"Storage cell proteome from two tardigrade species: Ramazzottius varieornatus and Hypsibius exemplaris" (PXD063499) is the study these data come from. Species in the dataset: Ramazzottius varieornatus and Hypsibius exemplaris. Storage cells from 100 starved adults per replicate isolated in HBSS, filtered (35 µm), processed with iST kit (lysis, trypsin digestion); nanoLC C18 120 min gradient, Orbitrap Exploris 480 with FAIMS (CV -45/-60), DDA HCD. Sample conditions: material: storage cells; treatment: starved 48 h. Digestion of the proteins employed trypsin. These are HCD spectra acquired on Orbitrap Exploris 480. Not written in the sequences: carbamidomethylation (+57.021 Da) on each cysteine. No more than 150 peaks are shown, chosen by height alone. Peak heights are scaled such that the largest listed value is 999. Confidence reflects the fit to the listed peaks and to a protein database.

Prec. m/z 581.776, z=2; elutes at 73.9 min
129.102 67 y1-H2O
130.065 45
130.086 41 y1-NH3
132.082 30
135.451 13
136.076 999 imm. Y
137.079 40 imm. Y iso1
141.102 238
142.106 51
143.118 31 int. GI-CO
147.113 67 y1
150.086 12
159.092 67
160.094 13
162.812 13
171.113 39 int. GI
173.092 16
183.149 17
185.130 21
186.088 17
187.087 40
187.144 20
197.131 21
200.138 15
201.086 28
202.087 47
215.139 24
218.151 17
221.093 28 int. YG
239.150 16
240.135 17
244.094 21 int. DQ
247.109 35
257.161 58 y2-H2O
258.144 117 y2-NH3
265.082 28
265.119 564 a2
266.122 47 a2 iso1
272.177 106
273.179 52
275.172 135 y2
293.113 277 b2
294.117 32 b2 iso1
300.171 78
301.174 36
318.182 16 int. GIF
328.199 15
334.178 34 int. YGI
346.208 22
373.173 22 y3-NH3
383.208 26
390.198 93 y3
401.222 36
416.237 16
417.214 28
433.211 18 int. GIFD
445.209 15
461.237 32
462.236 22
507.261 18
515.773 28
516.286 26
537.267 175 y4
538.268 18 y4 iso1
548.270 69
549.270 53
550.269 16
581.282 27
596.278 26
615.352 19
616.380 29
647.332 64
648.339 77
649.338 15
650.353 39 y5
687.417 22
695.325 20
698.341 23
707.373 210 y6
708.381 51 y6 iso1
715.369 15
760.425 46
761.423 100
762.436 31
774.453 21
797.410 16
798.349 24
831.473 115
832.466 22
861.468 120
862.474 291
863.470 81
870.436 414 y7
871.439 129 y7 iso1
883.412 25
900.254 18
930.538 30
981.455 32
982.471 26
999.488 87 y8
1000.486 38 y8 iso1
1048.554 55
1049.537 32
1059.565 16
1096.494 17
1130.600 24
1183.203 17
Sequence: YEYGIFDQK
Conf.: 0.99
Could also be: -
Molecular formula: C55H75N11O17; Calculated mass: 1161.5342 Da; Explained intensity: 56%; Bonds covered: 8 of 8